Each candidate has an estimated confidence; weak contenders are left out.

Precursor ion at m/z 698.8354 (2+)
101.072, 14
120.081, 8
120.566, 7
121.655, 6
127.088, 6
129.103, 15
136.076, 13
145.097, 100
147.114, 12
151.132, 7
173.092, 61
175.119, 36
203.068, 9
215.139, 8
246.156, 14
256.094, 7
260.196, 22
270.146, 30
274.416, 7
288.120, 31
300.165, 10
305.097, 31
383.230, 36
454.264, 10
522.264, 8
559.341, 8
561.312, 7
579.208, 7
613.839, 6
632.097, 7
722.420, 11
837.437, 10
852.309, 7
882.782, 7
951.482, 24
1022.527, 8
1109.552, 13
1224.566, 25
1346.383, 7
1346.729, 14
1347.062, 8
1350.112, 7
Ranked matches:
1) TADSANDYDALLK [confident]
Mods: none
Formula: C59H93N15O24
Calculated monoisotopic mass: 1395.6518 Da
Mass error: +3.2 ppm
Explained intensity: 53%
Bond coverage: 9 of 12
Source protein: NAD-dependent epimerase/dehydratase domain-containing protein (SMACR_08813, A0A8S8ZDX6)
Protein positions: 48-60
Species: Sordaria macrospora
Stretches of unproven order: T1-A2, D9-L11
Ions assigned: y1-H2O+ (129.103), imm(Y) (136.076), a2+ (145.097), y1+ (147.114), b2+ (173.092), internal DS (203.068), y2+ (260.196), b3+ (288.120), y5+ (559.341), y6+ (722.420), y7+ (837.437), y8+ (951.482), y9+ (1022.527), y10+ (1109.552), y11+ (1224.566)

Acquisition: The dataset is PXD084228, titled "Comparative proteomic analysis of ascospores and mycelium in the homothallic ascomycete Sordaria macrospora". The sample comes from Sordaria macrospora. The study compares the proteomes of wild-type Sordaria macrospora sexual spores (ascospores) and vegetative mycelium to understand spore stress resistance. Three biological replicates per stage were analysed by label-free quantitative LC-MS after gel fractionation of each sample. Sample details: genotype: wild type; medium: SWG medium. enzyme=trypsin. Run on Q Exactive HF, fragmented with HCD.